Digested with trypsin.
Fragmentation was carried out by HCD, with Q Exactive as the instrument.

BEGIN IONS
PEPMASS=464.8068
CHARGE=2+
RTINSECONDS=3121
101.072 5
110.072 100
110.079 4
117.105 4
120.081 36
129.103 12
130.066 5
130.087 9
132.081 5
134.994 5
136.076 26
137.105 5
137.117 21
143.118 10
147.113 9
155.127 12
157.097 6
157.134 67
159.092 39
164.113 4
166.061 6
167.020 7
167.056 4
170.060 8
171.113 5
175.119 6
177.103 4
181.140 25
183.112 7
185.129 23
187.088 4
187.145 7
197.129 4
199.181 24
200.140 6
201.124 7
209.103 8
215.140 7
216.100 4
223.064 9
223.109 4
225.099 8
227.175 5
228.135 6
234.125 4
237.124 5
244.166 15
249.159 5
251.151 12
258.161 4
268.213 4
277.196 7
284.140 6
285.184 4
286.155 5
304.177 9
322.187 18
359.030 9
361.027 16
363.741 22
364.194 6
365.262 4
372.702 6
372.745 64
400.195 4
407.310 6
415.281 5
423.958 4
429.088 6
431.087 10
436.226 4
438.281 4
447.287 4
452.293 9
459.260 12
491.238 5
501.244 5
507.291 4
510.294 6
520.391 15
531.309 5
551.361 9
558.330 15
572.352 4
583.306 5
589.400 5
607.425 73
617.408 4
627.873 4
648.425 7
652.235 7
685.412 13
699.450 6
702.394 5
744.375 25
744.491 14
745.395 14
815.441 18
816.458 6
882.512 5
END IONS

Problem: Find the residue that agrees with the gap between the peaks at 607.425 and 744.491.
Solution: The observed gap, 137.066, agrees with the residue mass of histidine (H), 137.059.

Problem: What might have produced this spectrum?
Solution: ALHSLLLR(+6) - 98%

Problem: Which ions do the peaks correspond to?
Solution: {"181.140": "y1", "407.310": "y3", "520.391": "y4", "607.425": "y5", "744.491": "y6", "372.745": "y6^2", "185.129": "b2", "322.187": "b3", "164.113": "y1-NH3", "277.196": "y2-NH3", "363.741": "y6-H2O^2", "304.177": "b3-H2O", "157.134": "a2", "110.072": "immonium H"}

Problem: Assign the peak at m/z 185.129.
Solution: It is b2 at m/z 185.129: the first 2 residues (AL), charge 1+.